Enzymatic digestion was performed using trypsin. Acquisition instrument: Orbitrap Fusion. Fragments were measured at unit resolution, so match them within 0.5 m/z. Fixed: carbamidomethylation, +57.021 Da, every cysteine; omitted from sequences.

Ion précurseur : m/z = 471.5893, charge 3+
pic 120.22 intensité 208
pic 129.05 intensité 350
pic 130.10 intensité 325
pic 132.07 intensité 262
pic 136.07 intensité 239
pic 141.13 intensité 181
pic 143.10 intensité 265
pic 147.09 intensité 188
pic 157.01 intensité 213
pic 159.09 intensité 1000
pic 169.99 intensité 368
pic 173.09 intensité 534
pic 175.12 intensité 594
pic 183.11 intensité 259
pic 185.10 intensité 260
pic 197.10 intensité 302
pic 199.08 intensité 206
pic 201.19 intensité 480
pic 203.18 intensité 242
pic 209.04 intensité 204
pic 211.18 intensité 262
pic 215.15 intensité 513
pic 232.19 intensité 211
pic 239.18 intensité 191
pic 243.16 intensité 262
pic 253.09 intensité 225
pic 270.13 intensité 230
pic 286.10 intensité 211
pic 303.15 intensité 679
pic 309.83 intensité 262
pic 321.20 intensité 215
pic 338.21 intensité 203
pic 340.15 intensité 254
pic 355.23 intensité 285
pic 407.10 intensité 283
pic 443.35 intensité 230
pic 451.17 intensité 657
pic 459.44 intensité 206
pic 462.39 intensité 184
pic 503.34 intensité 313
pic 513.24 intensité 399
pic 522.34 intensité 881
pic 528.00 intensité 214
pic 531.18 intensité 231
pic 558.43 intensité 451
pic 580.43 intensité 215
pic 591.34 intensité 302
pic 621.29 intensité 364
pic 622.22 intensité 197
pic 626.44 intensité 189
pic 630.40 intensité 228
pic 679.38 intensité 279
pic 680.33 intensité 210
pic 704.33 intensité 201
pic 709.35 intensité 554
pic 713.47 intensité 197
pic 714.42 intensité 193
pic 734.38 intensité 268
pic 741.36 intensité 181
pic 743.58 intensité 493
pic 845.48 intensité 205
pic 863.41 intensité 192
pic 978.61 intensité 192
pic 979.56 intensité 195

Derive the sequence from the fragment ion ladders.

The precursor at m/z 471.5893, charge 3+, has a neutral mass of 1411.746 Da.

y series, C-terminal residue first, counted from water plus a proton (19.018):
y1 175.12: +156.10 = R
y2 338.21: +163.09 = Y
y3 451.17: +112.96 = L/I
y4 522.34: +71.17 = A
y5 621.29: +98.95 = V
y6 734.38: +113.09 = L/I
y7 863.41: +129.03 = E
y8 978.61: +115.20 = D
Step from the final y ion to the whole peptide (MH+): 434.14 = a gap, left open

We read the b series from the N-terminus, starting from a proton (1.007):
b2 197.10: +196.09 = tentatively P + V, order unknown
b ion 679.38: +482.28 = a gap, left open

Across the two ladders, b 197.10 to the complement of y 978.61: 238.05 = tentatively H + T, order unknown

From these steps alone: [gap 196.09][gap 238.05]DELVALYR. Any L could be I.

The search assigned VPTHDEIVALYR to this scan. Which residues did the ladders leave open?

196.09: VP, 196.121 by calculation
238.05: TH, 238.107 by calculation
Its calculated mass is 1411.746 Da, and the precursor gives 1411.746.

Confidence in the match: secure
Assignments:
y1	175.12
y2	338.21
y3	451.17
y4	522.34
y5	621.29
y6	734.38
y7	863.41
y8	978.61
y9²⁺	558.43
b2	197.10
b6	679.38
b6²⁺	340.15
y1-H2O	157.01
y2-NH3	321.20
a3	270.13
imm. Y	136.07
y5+i	622.22